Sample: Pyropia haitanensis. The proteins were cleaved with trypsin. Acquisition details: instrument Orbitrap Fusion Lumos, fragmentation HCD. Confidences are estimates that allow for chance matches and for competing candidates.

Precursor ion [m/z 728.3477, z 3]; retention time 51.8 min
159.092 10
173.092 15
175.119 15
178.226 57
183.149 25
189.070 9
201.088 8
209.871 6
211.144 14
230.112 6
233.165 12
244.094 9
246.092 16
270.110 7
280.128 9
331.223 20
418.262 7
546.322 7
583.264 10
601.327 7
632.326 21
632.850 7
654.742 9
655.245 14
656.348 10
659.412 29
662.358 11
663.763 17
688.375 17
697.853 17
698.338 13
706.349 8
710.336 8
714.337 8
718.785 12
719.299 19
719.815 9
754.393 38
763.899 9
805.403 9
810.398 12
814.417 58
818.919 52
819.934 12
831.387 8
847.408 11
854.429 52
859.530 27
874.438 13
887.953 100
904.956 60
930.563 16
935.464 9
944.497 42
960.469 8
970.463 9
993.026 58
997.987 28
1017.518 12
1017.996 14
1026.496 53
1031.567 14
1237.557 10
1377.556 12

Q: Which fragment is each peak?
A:
175.119 → y1
331.223 → y2
632.326 → y11^2
697.853 → y12^2
754.393 → y13^2
818.919 → y14^2
854.429 → y15^2
904.956 → y16^2
997.987 → y18^2
1026.496 → y19^2
189.070 → b2
246.092 → b3
847.408 → y7-NH3
810.398 → y14-NH3^2
960.469 → y17-H2O^2
1017.996 → y19-NH3^2
244.094 → int. GGE

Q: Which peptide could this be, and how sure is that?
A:
* MGGETAELMSQALAFEADRR [0.99]

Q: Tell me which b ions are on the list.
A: b2 and b3.

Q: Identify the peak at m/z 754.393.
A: The identity of the m/z 754.393 peak is y13^2: the last 13 residues (LMSQALAFEADRR), charge 2+.

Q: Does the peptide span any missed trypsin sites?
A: Total missed: 1 (after R19).